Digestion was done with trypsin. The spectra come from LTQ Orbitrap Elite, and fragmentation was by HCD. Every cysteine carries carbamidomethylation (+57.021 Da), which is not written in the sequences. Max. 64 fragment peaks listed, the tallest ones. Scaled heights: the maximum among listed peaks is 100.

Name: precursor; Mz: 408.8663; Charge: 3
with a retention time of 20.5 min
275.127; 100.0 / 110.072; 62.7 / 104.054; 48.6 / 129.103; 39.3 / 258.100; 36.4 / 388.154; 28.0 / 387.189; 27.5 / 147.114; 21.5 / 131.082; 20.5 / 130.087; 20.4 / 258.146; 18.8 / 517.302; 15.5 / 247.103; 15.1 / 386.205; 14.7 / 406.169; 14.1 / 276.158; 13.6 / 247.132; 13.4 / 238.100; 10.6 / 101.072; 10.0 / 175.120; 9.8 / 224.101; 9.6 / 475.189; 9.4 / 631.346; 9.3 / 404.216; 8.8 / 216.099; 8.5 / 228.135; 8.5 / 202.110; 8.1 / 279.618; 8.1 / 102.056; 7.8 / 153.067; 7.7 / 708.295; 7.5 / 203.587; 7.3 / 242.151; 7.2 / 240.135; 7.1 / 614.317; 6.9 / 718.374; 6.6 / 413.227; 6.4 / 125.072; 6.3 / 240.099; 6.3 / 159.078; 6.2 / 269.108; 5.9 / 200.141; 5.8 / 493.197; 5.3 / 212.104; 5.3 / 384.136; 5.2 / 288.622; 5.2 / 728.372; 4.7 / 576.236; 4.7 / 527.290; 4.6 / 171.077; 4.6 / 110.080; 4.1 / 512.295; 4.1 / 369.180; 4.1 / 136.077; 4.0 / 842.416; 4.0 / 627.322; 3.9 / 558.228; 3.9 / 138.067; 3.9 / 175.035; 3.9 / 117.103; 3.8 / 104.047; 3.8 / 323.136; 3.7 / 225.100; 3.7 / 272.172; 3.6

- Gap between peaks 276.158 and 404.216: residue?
  The observed gap, 128.058, agrees with the residue mass of glutamine (Q), 128.059.

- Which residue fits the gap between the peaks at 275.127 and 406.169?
  The separation is 131.042, consistent with methionine (M) at residue mass 131.040.

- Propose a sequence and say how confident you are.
  HHMSTNLQEK
Match confidence: 99%

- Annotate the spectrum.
  101.07  Q immonium
102.06  E immonium
104.05  M immonium
110.07  H immonium
129.10  y1-H2O
130.09  y1-NH3
138.07  b2²⁺
147.11  y1
200.14  internal NL-CO
203.59  b3²⁺
216.10  internal TN
228.14  internal NL
238.10  b4-H2O²⁺
242.15  internal LQ
247.10  b4²⁺
247.13  a2
258.15  y2-H2O
269.11  internal HM
275.13  b2
276.16  y2
288.62  b5-H2O²⁺
386.21  y3-H2O
387.19  y3-NH3
388.15  b3-H2O
404.22  y3
406.17  b3
475.19  b4-H2O
493.20  b4
517.30  y4
576.24  b5-H2O
614.32  y5-NH3
631.35  y5
708.30  b6

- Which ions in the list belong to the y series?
  y1, y2, y3, y4 and y5.

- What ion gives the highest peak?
  The peak at m/z 275.127 is the ion b2, which here means the first 2 residues (HH), charge 1+.